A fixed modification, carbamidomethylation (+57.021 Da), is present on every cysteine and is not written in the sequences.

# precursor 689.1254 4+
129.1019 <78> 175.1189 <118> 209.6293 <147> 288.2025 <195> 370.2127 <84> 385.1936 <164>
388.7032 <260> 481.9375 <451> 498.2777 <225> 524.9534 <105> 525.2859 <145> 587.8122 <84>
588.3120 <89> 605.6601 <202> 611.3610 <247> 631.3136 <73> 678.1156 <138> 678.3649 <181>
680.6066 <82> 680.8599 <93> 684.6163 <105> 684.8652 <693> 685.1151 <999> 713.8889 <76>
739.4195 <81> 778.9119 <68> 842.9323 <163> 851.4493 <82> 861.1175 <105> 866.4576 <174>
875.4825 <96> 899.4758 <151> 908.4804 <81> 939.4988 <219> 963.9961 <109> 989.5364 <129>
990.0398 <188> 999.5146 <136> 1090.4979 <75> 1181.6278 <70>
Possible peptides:
#1 RNNLLQAELEELRAVVEQTERSR [0.99]
Elemental formula: C114H197N39O40; Calculated mass: 2752.4580 Da; Error: +5.3 ppm; Explained intensity: 84%; Bond coverage: 14 of 22; Measured neutral mass: 2752.472 Da; Residues the ladder does not order: A7-E8, L12-R13, A14-V15, V16-E17, Q18-E20, R21-S22
Matched peaks: {"175.1189": "y(1)", "209.6293": "y(3)++", "370.2127": "b(6)++", "385.1936": "b(3)", "388.7032": "y(6)++", "481.9375": "y(12)+++", "498.2777": "b(4)", "524.9534": "y(13)+++", "525.2859": "y(13)+++ M+1", "587.8122": "y(10)++", "588.3120": "y(10)++ M+1", "605.6601": "y(15)+++", "611.3610": "b(5)", "631.3136": "y(5)-NH3", "684.6163": "precursor-H2O++++", "684.8652": "precursor-NH3++++", "685.1151": "precursor-NH3++++ M+1", "713.8889": "y(12)-NH3++", "739.4195": "b(6)", "842.9323": "y(14)-NH3++", "851.4493": "y(14)++", "866.4576": "y(22)+++", "875.4825": "b(15)++", "899.4758": "y(15)-NH3++", "939.4988": "b(8)", "963.9961": "y(16)-NH3++", "989.5364": "b(17)++", "990.0398": "b(17)++ M+1", "999.5146": "y(17)-NH3++", "1181.6278": "b(10)"}

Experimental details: The sample was taken from Homo sapiens. Experimental condition: clinical group: histologically normal; time: fetal; material: heart; extract: basic reversed-phase peptide fractionation; method: basic reversed-phase fractionation, LTQ Orbitrap Elite; fraction: 14. Digested with trypsin. The method of fragmentation was HCD.